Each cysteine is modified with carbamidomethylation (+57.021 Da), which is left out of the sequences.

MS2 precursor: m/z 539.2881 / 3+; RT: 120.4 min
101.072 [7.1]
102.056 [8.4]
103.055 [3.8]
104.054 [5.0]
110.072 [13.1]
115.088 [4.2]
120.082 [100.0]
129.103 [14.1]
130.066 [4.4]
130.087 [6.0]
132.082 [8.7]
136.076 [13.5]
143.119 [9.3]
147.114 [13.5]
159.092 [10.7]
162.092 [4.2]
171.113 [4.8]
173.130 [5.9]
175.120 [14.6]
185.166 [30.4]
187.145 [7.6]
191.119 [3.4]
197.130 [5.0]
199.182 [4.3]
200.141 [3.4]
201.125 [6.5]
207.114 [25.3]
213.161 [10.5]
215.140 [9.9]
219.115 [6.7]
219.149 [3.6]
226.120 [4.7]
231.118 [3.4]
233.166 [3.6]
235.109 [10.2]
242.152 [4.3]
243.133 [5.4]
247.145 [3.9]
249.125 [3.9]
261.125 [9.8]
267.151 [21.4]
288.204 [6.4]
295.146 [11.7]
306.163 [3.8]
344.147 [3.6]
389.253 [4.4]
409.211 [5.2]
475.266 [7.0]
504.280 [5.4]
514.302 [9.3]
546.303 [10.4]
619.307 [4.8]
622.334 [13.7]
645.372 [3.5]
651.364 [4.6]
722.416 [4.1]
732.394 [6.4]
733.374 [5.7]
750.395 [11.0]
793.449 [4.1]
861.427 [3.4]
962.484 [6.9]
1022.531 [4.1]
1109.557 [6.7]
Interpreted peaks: 147.114 y(1), 389.253 y(3), 504.280 y(4), 619.307 y(5), 732.394 y(6), 962.484 y(8), 1109.557 y(9), 213.161 b(2), 129.103 y(1)-H2O, 130.087 y(1)-NH3, 185.166 a(2), 344.147 int IDD, 102.056 E immonium, 120.082 F immonium
Proposed sequence: IVFFFTEIDDNKK
Probability correct: 0.99
Runners-up: none in contention
Molecular formula: C77H114N16O22
Error: +8.1 ppm
Cleavages seen: 8 of 12
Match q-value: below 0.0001
Protein: Rho family guanine nucleotide exchange factor (CDC24, A0A1D8PNB5)
Location: 518-530
Neutral mass: 1614.842 Da
Order not shown by the fragments: I1-V2, T6-E7, N11-K12

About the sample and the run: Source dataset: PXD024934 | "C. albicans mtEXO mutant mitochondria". Biological source: Candida albicans. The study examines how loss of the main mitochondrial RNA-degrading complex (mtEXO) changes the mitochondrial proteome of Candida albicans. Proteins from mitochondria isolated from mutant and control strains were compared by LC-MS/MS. The sample: material: isolated mitochondria; extract: FASP trypsin digest. Digestion of the proteins employed trypsin. Recorded with HCD fragmentation (instrument: LTQ Orbitrap Elite).